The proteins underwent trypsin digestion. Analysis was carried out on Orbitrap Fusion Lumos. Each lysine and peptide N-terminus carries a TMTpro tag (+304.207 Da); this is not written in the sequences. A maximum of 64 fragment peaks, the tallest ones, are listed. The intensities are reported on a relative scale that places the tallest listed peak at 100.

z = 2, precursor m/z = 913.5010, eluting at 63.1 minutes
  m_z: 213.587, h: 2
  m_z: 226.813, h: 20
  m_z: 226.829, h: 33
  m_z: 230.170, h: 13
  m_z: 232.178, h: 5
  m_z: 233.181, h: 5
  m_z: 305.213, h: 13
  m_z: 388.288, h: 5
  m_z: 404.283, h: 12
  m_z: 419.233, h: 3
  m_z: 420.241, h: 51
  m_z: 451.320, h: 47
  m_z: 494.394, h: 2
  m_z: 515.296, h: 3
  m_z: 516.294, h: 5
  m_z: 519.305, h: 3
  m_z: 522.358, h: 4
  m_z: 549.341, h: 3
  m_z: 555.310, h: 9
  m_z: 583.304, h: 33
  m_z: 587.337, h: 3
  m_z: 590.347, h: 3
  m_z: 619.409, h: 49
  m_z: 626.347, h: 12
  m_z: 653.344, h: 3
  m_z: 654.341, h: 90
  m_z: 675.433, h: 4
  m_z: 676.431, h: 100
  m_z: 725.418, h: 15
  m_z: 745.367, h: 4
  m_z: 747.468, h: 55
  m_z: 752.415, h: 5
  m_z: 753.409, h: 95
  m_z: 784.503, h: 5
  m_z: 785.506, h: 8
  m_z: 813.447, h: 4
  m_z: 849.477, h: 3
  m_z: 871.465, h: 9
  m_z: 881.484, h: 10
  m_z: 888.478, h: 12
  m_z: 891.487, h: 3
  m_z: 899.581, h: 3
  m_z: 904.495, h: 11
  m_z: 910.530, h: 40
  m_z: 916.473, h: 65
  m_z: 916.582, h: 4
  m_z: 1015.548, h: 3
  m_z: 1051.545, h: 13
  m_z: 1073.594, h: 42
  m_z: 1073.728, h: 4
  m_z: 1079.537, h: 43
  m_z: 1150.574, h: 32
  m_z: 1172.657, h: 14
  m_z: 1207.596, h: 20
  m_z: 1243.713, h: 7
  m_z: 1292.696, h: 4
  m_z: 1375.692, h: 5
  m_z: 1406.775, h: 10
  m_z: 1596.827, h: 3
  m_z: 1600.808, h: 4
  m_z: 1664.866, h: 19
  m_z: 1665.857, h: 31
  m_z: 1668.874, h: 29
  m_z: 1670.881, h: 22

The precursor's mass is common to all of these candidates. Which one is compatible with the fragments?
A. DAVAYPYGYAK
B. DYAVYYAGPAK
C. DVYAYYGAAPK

Result: B, DYAVYYAGPAK. The number of matched b and y ions is 7 for A, 18 for B and 14 for C.

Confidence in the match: very high
Explained peaks: 676.431 is y4, 753.409 is b4, 654.341 is b3, 916.473 is b5, 747.468 is y5, 420.241 is b1, 619.409 is y3, 451.320 is y1, 1079.537 is b6, 1073.594 is y7, 910.530 is y6, 583.304 is b2, 1150.574 is b7, 1207.596 is b8, 725.418 is a4, 1172.657 is y8, 305.213 is tag ion, 1051.545 is a6, 626.347 is a3, 888.478 is a5, 904.495 is precursor-H2O++, 1406.775 is y10, 555.310 is a2, 1375.692 is b10, 522.358 is y2